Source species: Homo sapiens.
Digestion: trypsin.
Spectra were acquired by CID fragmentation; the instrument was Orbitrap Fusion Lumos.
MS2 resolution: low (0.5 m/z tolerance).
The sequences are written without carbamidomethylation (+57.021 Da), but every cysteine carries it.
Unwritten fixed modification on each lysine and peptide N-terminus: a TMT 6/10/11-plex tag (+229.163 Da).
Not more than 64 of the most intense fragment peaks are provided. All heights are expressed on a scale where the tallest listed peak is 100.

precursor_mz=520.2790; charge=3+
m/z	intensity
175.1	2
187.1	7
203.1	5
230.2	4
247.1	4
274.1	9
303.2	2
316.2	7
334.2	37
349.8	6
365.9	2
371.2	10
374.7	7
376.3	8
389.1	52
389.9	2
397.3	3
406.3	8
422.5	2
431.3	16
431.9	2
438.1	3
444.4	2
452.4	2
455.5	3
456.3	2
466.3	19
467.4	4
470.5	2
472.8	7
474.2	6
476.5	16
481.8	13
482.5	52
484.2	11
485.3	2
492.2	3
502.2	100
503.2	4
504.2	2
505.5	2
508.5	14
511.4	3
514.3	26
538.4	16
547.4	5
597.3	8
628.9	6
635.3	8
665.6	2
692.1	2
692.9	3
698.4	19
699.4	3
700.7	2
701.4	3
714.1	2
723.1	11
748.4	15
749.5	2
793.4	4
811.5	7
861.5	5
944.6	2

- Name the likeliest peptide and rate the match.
  SFNGLLTMYQR [confident, 99%]

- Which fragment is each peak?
  303.2 y2; 466.3 y3; 597.3 y4; 698.4 y5; 349.8 y5 2+; 811.5 y6; 406.3 y6 2+; 635.3 b4; 748.4 b5; 374.7 b5 2+; 861.5 b6; 431.3 b6 2+; 481.8 b7 2+; 547.4 b8 2+; 628.9 b9 2+; 692.9 b10 2+; 793.4 y6-H2O; 944.6 b7-H2O; 472.8 b7-H2O 2+; 538.4 b8-H2O 2+; 514.3 p-H2O 3+; 467.4 y3 isotope; 699.4 y5 isotope; 749.5 b5 isotope

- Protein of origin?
  Laminin subunit beta-3 (LAMB3, Q13751), residues 688 to 698.

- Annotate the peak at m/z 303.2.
  The ion y2 accounts for m/z 303.2: the last 2 residues (QR), charge 1+.

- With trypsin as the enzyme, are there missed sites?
  No missed sites.

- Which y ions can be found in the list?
  y2, y3, y4, y5 and y6.